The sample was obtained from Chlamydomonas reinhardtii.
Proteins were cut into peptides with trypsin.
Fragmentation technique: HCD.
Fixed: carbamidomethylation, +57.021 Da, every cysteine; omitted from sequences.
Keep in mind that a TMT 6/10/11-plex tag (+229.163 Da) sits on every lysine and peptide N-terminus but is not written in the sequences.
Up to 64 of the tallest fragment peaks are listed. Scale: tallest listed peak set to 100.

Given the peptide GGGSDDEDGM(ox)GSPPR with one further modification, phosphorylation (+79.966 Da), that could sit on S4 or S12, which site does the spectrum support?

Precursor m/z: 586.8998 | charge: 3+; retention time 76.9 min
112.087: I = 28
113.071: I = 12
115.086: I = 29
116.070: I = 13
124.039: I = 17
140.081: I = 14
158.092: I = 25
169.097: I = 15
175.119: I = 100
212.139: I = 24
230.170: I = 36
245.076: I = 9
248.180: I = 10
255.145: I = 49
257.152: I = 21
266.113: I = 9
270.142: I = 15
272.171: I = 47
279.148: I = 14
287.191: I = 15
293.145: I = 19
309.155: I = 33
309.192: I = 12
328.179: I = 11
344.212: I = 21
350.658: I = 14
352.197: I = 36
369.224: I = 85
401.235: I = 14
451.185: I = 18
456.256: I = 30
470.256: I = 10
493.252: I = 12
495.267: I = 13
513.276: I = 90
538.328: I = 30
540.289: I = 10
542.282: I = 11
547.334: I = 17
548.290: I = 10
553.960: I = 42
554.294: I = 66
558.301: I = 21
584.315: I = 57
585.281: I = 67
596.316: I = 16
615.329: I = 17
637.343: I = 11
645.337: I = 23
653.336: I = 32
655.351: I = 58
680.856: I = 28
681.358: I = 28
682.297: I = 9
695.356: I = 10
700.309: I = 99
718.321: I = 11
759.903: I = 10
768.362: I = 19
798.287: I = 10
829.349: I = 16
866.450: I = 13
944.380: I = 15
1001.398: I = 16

The modification is assigned to S4: GGGS(ph)DDEDGM(ox)GSPPR. Putting the modification on S4 matches y4 at 456.256, y5 at 513.276 and b6 at 798.287; putting it on S12 does not.

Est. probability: 0.99
Fragment ions: imm(R-NH3) = 112.087, y1-NH3 = 158.092, y1 = 175.119, whole tag = 230.170, DE internal = 245.076, y2-NH3 = 255.145, y2 = 272.171, b1 = 287.191, b2 = 344.212, y7-NH3++ = 350.658, y3-NH3 = 352.197, y3 = 369.224, b3 = 401.235, y4 = 456.256, b4-H3PO4 = 470.256, y5-H2O = 495.267, y5 = 513.276, b5-H3PO4 = 585.281, y6-CH4SO = 596.316, y7-CH4SO = 653.336, b6-H3PO4 = 700.309, y8-CH4SO = 768.362, b6 = 798.287, b7-H3PO4 = 829.349, b8-H3PO4 = 944.380, b9-H3PO4 = 1001.398